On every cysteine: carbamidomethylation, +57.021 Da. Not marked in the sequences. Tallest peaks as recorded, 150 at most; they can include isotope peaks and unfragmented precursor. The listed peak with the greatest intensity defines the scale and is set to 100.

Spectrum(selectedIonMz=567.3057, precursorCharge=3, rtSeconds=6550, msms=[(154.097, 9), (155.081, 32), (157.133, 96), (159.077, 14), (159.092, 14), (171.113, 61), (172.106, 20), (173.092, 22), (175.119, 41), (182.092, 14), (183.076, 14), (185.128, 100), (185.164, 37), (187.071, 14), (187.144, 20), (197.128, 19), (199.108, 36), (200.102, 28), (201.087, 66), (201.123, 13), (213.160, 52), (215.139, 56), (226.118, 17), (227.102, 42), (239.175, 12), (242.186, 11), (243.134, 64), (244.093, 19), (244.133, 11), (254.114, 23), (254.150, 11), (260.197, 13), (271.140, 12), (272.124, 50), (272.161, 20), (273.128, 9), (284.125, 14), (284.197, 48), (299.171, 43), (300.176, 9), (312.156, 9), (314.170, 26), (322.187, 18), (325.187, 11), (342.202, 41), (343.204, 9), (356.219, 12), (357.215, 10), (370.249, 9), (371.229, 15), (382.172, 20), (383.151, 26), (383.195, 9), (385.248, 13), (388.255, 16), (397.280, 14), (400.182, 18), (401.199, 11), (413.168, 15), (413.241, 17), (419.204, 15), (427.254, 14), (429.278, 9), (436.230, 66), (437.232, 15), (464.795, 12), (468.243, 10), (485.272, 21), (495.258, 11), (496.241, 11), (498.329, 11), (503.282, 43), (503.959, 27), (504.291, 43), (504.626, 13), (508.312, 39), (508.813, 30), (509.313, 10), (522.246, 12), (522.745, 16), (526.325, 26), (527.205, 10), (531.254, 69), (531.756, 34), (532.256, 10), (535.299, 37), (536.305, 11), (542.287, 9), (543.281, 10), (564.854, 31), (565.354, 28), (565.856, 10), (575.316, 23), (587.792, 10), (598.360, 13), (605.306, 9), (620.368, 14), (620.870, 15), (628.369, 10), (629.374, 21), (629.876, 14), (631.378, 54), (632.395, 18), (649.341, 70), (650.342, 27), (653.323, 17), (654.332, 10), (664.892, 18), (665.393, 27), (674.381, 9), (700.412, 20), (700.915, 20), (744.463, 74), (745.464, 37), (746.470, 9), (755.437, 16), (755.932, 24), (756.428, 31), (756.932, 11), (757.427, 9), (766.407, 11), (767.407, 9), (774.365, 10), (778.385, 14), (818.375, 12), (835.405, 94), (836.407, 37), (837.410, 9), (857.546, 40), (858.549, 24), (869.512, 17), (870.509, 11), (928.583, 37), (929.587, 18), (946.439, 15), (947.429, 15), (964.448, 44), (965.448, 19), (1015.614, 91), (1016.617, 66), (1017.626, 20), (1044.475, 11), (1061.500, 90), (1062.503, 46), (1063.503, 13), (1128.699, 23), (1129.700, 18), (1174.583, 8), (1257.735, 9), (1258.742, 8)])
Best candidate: ALVLELPEGENVNFR
P(correct): 99%
Modifications: none | Chemical formula: C76H122N20O24 | Monoisotopic mass: 1698.8941 Da | Intensity explained: 36%
Fragment ions: a2 at 157.133; y1 at 175.119; b2 at 185.128; PEG internal at 284.125; b3 at 284.197; y2 at 322.187; VLE internal at 342.202; VLE internal isotope at 343.204; LEL internal at 356.219; b4 at 397.280; GENV internal at 400.182; PEGE internal at 413.168; y3-17 at 419.204; y3 at 436.230; y3 isotope at 437.232; a5 at 498.329; b5-18 at 508.312; b5-18 isotope at 509.313; y9-18^2+ at 522.246; y9-17^2+ at 522.745; b5 at 526.325; y9^2+ at 531.254; y9^2+ isotope at 531.756; y9^2+ 2nd isotope at 532.256; y4 at 535.299; y4 isotope at 536.305; y10^2+ at 587.792; y5 at 649.341; y5 isotope at 650.342; y6 at 778.385; y7-17 at 818.375; y7 at 835.405; y7 isotope at 836.407; y7 2nd isotope at 837.410; y8-18 at 946.439; y8-17 at 947.429; y8 at 964.448; y8 isotope at 965.448; y9-17 at 1044.475; y9 at 1061.500; y9 isotope at 1062.503; y9 2nd isotope at 1063.503; y10 at 1174.583
Looks chimeric with: GIQAAEISAILKDQIK [z=3] - b2 at 171.113; y2 at 260.197; b3 at 299.171; y3 at 388.255; y4 at 503.282; y5 at 631.378; y6 at 744.463; y7 at 857.546; y8 at 928.583; y9 at 1015.614; y10 at 1128.699; y11 at 1257.735

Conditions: The study's record names Alteromonas macleodii and Ruegeria pomeroyi DSS-3. Experimental condition: strain: DSS-3; material: cells; medium: glucose + acetate. Protein digestion was performed with trypsin. The instrument in this experiment was Orbitrap Fusion.